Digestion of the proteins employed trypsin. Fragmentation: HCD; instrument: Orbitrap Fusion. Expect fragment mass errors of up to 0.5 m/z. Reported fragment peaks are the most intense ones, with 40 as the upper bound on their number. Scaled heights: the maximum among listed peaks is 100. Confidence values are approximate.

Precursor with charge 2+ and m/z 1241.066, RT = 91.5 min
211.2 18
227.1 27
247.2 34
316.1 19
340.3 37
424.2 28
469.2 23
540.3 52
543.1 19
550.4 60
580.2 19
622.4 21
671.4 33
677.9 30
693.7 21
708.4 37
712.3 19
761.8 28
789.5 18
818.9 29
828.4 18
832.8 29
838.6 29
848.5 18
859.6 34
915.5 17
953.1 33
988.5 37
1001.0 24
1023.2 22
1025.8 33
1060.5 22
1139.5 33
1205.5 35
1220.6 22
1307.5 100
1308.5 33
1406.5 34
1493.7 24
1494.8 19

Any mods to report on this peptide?
The answer is yes: carbamidomethylation on C16.

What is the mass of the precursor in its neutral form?
By the relation M = (m/z − 1.00728) × 2, M is 2480.117 Da.

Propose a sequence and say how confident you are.
* FVAPEIEAMSVPAWDC(cam)QPYDR: 99%

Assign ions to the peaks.
247.2 b2, 550.4 y4, 838.6 y6, 848.5 y14²⁺, 988.5 b9, 1139.5 y8, 1307.5 y10, 1308.5 y10 13C, 1406.5 y11, 1493.7 y12, 1494.8 y12 13C

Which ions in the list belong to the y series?
y4, y6, y8, y10, y11, y12 and y14.

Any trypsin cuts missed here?
There are none.

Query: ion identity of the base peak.
What appears at m/z 1307.5 is y10, namely the last 10 residues (PAWDCQPYDR), charge 1+.

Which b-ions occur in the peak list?
b2 and b9.